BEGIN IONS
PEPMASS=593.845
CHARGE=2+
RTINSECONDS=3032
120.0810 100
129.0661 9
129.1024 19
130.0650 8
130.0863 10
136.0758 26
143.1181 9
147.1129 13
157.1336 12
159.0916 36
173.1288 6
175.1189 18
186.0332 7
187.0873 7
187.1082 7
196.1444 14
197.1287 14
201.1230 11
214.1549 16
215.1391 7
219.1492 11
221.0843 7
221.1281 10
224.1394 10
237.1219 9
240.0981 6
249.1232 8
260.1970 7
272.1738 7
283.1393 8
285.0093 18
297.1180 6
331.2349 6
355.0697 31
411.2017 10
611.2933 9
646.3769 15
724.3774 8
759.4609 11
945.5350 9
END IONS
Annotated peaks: y1 +R at 175.1189, y2 +P at 272.1738, a2 at 219.1492, Imm-F at 120.0810
Top candidate: FVIEVDVIPR (0.60)

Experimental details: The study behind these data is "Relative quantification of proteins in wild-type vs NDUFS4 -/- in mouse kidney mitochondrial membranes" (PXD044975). This sample is of Mus musculus origin. Conditions of this sample: material: kidney mitochondrial membranes; genotype: wild type; health: healthy; time: age 4-5 weeks. The peptides come from proteins digested with trypsin. The fragmentation method was HCD, and the measurements were made on Q Exactive HF.